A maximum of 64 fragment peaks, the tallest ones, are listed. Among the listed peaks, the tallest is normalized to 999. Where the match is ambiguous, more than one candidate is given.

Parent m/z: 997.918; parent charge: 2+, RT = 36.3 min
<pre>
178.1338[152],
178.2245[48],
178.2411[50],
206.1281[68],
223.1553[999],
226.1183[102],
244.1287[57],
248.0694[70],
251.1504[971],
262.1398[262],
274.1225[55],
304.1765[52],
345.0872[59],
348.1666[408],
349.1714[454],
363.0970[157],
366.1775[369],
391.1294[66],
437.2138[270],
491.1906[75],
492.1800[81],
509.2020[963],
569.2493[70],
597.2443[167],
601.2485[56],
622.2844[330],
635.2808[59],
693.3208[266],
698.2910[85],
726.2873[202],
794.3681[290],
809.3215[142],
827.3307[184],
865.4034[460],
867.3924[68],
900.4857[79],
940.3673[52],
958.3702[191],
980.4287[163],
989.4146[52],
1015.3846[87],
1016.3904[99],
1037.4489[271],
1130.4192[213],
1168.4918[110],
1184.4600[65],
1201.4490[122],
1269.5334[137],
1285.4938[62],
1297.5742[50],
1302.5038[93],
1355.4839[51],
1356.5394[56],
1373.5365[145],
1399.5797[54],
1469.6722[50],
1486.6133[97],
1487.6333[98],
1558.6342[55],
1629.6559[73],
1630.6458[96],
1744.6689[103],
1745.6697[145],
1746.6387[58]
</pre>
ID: HLDAC[+57.0215]ETMGN[+0.9840]ATAIC[+57.0215]SDK
Estimated probability: 99%
Modifications: carbamidomethylation on C5, deamidation on N10 and carbamidomethylation on C15 | Calculated monoisotopic mass: 1993.8180 Da | Share of listed intensity explained: 90% | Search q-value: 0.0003 | Observed mass: 1993.821 Da
Peak assignments: a2 at 223.1553, y2-H2O at 244.1287, int(C[+57.0215]S) at 248.0694, b2 at 251.1504, y2 at 262.1398, int(IC[+57.0215]) at 274.1225, int(C[+57.0215]SD-H2O) at 345.0872, b3-H2O at 348.1666, y3 at 349.1714, int(C[+57.0215]SD) at 363.0970, b3 at 366.1775, int(C[+57.0215]ET) at 391.1294, b4 at 437.2138, y4-H2O at 491.1906, y4-NH3 at 492.1800, y4 at 509.2020, a5 at 569.2493, b5 at 597.2443, y5 at 622.2844, y12++ at 635.2808, y6 at 693.3208, a6 at 698.2910, b6 at 726.2873, y7 at 794.3681, b7-H2O at 809.3215, b7 at 827.3307, y8 at 865.4034, b8-H2O at 940.3673, b8 at 958.3702, y9 at 980.4287, precursor-NH3++ at 989.4146, b9 at 1015.3846, b9 isotope at 1016.3904, y10 at 1037.4489, b10 at 1130.4192, y11 at 1168.4918, b11 at 1201.4490, y12 at 1269.5334, b12-NH3 at 1285.4938, b12 at 1302.5038, b13-NH3 at 1356.5394, b13 at 1373.5365, b14 at 1486.6133, y14 at 1558.6342, y15 at 1629.6559, y15 isotope at 1630.6458, y16 at 1744.6689, y16 isotope at 1745.6697

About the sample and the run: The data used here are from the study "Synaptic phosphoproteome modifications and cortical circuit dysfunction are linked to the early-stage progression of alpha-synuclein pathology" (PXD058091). Derived from Mus musculus. Experimental condition: strain: C57; material: sensorimotor cortex homogenate; treatment: alpha-synuclein preformed fibrils; time: 3 months post-injection; extract: phosphopeptide enrichment (PolyMAC). Enzymatic digestion was performed using trypsin. Precursors were fragmented using HCD; instrument: Orbitrap Fusion Lumos.